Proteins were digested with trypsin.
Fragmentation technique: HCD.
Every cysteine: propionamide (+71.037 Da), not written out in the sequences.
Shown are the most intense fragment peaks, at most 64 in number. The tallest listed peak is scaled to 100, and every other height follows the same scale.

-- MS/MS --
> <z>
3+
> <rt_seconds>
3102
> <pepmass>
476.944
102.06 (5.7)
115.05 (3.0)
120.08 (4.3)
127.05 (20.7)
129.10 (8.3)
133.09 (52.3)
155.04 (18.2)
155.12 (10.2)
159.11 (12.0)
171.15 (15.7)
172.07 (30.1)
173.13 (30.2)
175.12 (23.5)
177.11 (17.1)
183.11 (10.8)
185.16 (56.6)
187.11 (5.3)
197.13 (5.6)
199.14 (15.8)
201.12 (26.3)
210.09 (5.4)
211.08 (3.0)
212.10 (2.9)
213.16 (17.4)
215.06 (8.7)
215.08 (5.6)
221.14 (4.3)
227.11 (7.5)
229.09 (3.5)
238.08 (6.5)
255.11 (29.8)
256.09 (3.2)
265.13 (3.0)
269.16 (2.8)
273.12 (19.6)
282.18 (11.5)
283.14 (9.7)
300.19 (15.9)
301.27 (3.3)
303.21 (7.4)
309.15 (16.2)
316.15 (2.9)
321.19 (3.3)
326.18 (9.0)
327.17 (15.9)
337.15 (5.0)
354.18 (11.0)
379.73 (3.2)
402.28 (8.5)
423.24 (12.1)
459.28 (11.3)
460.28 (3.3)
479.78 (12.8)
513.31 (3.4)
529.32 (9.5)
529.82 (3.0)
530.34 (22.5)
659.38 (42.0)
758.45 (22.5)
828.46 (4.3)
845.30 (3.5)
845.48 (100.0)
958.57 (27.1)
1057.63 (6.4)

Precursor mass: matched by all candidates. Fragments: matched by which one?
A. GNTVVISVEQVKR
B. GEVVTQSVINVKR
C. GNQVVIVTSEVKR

Final answer: A, GNTVVISVEQVKR. Totals of matched b and y ions: 15 for A, 3 for B and 4 for C.

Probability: 0.99
What each peak is:
m/z 102.06: E immonium
m/z 155.04: b2-NH3
m/z 159.11: int(SV-CO)
m/z 171.15: int(VV-CO)
m/z 172.07: b2
m/z 173.13: int(TV-CO)
m/z 175.12: y1
m/z 183.11: int(TV-H2O)
m/z 185.16: int(VI-CO)
m/z 187.11: int(SV)
m/z 199.14: int(VV)
m/z 201.12: int(TV)
m/z 213.16: int(VI)
m/z 255.11: b3-H2O
m/z 256.09: b3-NH3
m/z 273.12: b3
m/z 282.18: int(TVV-H2O)
m/z 300.19: int(TVV)
m/z 303.21: y2
m/z 316.15: int(SVE)
m/z 321.19: y5-H2O++
m/z 354.18: b4-H2O
m/z 379.73: y6++
m/z 402.28: y3
m/z 423.24: y7++
m/z 479.78: y8++
m/z 513.31: y4-NH3
m/z 529.32: y9++
m/z 530.34: y4
m/z 659.38: y5
m/z 758.45: y6
m/z 828.46: y7-NH3
m/z 845.48: y7
m/z 958.57: y8
m/z 1057.63: y9